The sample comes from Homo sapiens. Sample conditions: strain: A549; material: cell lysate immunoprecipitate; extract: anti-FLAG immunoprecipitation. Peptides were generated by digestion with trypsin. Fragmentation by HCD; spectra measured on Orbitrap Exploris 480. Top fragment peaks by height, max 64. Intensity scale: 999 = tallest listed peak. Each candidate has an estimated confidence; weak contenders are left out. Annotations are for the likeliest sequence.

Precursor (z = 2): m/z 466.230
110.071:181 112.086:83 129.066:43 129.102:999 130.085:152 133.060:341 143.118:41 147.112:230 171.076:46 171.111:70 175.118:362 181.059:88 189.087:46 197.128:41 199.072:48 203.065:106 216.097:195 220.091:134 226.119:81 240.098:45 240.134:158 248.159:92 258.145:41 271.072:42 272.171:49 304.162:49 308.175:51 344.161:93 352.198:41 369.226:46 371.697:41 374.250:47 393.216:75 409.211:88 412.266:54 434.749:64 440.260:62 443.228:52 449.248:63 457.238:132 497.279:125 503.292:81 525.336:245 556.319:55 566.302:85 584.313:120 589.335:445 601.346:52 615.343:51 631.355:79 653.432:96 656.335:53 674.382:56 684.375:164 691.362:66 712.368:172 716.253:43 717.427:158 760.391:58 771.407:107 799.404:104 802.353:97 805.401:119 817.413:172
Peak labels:
y1 +N	133.060
y2 +S	220.091
b4	497.279
b6 +TN	712.368
b7 +S	799.404
y2-NH3	203.065
a6	684.375
a7	771.407
immonium R-NH3	112.086
Best hit: KPDRTNSN - fairly confident, 90%
Molecular formula: C36H62N14O15 | Monoisotopic mass: 930.4519 Da | Explained intensity: 18% | Bonds covered: 3 of 7 | Neutral mass: 930.445 Da | Residues the ladder does not order: K1-R4, T5-N6